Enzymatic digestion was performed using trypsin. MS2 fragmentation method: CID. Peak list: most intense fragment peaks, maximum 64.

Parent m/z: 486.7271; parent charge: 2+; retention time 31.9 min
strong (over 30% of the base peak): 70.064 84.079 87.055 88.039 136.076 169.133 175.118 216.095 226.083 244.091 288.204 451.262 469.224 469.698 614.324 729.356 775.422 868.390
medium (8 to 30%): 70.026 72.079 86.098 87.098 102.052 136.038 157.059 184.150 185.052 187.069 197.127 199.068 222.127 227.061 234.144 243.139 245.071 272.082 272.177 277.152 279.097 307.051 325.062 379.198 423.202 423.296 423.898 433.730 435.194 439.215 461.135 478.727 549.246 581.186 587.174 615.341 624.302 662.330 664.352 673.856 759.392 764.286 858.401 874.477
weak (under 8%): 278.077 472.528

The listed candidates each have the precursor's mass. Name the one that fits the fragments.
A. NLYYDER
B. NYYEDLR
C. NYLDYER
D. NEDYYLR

Option D, NEDYYLR. Matching the b and y ions to the spectrum gives 2 for A, 3 for B, 2 for C and 7 for D.

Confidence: 99%
Fragment ions: 175.118 y(1), 288.204 y(2), 451.262 y(3), 614.324 y(4), 729.356 y(5), 858.401 y(6), 244.091 b(2), 226.083 b(2)-H2O, 227.061 b(2)-NH3, 87.055 a(1), 216.095 a(2), 86.098 imm(L/I), 88.039 imm(D), 136.076 imm(Y)